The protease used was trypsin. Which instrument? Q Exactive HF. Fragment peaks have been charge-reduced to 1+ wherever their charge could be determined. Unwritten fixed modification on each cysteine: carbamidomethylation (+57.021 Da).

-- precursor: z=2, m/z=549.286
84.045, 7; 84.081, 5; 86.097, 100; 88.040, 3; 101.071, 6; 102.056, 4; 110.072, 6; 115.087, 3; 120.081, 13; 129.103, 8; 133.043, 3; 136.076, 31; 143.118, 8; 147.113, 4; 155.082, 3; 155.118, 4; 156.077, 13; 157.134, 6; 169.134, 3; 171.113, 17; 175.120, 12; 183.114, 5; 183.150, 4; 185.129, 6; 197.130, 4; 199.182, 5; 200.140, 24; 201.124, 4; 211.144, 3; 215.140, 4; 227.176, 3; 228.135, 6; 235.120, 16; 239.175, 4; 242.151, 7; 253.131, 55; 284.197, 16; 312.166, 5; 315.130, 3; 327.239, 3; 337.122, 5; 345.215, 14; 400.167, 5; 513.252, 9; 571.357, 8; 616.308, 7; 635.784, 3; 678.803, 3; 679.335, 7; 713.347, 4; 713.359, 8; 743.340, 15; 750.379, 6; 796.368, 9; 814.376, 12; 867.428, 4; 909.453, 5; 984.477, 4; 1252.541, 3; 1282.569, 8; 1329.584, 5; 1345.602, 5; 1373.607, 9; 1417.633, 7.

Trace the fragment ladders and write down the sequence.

The precursor, m/z 549.286 with charge state 2+, has neutral mass 1096.557 Da.

With water plus a proton (19.018) as the starting point, the y ladder from the C-terminus reads:
y1 156.077: +137.059 = H
y2 253.131: +97.054 = P
y3 400.167: +147.036 = M(+15.99)
y4 513.252: +113.085 = L/I
y6 743.340: +230.088 = a gap that fits E + T (order open)
y7 814.376: +71.036 = A
y9 984.477: +170.101 = a gap that fits A + V, or G + L/I (order open)
The gap from the last y ion to the whole peptide (MH+) is 113.09, which corresponds to L/I

The b-ion series, read from the N-terminus, with a start of 1.007 (one proton):
b2 171.113: +170.106 = a gap that fits A + V, or G + L/I (order open)
b3 284.197: +113.084 = L/I

From b 171.113, y 984.477 and the neutral mass: 57.02 = G

Sequence with mass gaps: LGLA[230.088]LM[+15.9949]PH. I and L are not distinguished.

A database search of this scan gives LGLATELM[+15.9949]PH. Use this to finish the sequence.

230.088 Da is TE, whose residues add up to 230.090.
Its calculated mass is 1096.559 Da, and the precursor gives 1096.557.

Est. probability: 0.99
Peak annotations: 86.097 L/I immonium, 253.131 y2, 171.113 b2, 284.197 b3, 235.120 y2-H2O, 743.340 y6, 156.077 y1, 814.376 y7, 796.368 y7-H2O, 513.252 y4, 143.118 a2, 242.151 internal GLA, 84.045 E-H2O immonium, 157.134 internal LA-CO, 110.072 H immonium, 750.379 y7-CH4SO, 185.129 internal LA, 909.453 y8-H2O, 400.167 y3, 984.477 y9, 102.056 E immonium